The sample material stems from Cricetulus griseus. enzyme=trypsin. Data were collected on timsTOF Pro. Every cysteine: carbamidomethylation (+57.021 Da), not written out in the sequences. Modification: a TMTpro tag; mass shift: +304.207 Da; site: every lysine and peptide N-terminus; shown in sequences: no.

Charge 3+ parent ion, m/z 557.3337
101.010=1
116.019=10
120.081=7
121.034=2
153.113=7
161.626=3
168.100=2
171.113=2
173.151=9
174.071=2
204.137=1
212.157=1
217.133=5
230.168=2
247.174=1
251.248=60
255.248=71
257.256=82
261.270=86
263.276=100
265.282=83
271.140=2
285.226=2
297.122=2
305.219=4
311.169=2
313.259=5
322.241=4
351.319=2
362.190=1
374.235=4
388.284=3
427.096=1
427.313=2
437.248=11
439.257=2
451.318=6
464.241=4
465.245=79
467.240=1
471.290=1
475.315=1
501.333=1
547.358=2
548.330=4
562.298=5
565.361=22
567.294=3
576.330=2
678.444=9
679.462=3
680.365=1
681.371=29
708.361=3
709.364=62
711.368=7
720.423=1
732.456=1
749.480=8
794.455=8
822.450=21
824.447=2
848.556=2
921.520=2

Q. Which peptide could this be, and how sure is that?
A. CPFIVALNK 0.99

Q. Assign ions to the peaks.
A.
451.318 → y1 +K
565.361 → y2 +N
678.444 → y3 +L
749.480 → y4 +A
848.556 → y5 +V
465.245 → b1 +C
562.298 → b2 +P
709.364 → b3 +F
822.450 → b4 +I
921.520 → b5 +V
548.330 → y2-NH3
732.456 → y4-NH3
437.248 → a1
681.371 → a3
794.455 → a4
120.081 → F immonium

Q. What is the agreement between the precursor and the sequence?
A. Computed m/z 557.3367, giving -5.4 ppm error.

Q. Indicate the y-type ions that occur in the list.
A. y1, y2, y3, y4 and y5.